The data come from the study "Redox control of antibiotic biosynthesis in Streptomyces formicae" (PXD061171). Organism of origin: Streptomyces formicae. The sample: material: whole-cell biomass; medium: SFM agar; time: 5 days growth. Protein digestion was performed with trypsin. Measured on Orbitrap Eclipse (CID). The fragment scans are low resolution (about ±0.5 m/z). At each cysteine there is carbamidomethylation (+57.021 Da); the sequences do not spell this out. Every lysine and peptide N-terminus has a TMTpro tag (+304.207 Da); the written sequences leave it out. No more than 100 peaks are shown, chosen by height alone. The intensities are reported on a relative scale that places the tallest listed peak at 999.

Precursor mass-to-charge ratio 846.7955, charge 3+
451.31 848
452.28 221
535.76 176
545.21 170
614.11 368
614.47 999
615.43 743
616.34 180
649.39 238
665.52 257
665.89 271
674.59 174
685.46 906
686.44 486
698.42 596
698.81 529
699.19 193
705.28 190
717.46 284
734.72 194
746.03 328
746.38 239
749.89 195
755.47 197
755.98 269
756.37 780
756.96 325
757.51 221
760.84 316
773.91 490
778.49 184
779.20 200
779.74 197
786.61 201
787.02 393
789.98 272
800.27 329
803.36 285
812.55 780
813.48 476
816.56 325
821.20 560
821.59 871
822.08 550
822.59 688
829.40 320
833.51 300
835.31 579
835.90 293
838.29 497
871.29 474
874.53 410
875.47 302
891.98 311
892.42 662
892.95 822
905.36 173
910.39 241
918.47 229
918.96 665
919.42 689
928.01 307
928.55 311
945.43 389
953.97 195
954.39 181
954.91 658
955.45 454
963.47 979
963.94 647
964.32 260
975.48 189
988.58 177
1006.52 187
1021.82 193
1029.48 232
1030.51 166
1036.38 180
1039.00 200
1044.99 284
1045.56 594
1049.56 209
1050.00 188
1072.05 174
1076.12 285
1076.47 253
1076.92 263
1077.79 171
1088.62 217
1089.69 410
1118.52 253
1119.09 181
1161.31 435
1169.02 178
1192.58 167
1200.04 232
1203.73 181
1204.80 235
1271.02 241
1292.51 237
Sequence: AQTGLVTLDSGYGNTAAYK (0.90)
Chemical formula: C100[13C]14H182N24[15N]4O36
Precursor error: +0.9 ppm
Explained intensity: 20%
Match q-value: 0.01
Observed mass: 2537.365 Da
Fragment assignments: 451.31 = y(1), 452.28 = y(1) isotope, 614.47 = y(2), 674.59 = b(11)(2+), 685.46 = y(3), 686.44 = y(3) isotope, 755.98 = b(12)(2+), 756.37 = y(4), 874.53 = b(6), 892.42 = b(15)(2+), 963.47 = b(17)(2+), 975.48 = b(7), 1088.62 = b(8), 1203.73 = b(9)